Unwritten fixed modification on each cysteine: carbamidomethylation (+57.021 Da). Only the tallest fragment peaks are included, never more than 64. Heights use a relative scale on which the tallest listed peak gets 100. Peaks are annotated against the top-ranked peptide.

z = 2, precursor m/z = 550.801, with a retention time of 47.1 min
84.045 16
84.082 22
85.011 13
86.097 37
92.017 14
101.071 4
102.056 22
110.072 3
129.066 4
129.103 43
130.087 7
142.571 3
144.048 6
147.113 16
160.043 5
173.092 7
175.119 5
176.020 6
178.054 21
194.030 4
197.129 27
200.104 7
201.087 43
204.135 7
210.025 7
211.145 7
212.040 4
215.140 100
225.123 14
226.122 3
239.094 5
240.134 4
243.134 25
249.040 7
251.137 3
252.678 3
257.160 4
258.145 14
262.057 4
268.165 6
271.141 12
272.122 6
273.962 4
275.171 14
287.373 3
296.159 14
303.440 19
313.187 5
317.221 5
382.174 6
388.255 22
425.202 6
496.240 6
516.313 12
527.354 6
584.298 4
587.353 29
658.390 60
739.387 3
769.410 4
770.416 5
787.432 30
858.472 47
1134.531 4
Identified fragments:
y1 +K	147.113
y2 +Q	275.171
y3 +L	388.255
y4 +Q	516.313
y5 +A	587.353
y6 +A	658.390
y7 +E	787.432
y8 +A	858.472
b2 +EL	243.134
y1-H2O	129.103
y1-NH3	130.087
y2-H2O	257.160
y2-NH3	258.145
b2-H2O	225.123
b3-H2O	296.159
b4-H2O	425.202
b5-H2O	496.240
a1	102.056
a2	215.140
internal AE-CO	173.092
internal AQ	200.104
internal AE	201.087
internal AAQ	271.141
internal AEA	272.122
internal AQL	313.187
imm E-H2O	84.045
imm K-NH3	84.082
imm L/I	86.097
imm Q	101.071
Peptide call: ELAEAAQLQK, 99%
Monoisotopic mass: 1099.5873 Da | Intensity explained: 73% | Residues whose order the peaks leave open: E1-L2

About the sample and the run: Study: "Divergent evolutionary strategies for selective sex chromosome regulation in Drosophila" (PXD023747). The sample is from Drosophila virilis. Recorded for this sample: treatment: FLAG pull-down of MSL2vir-FLAG; extract: anti-FLAG affinity purification, on-bead tryptic digest. Proteins were proteolysed with trypsin. Fragment spectra were generated by HCD and measured on Q Exactive HF.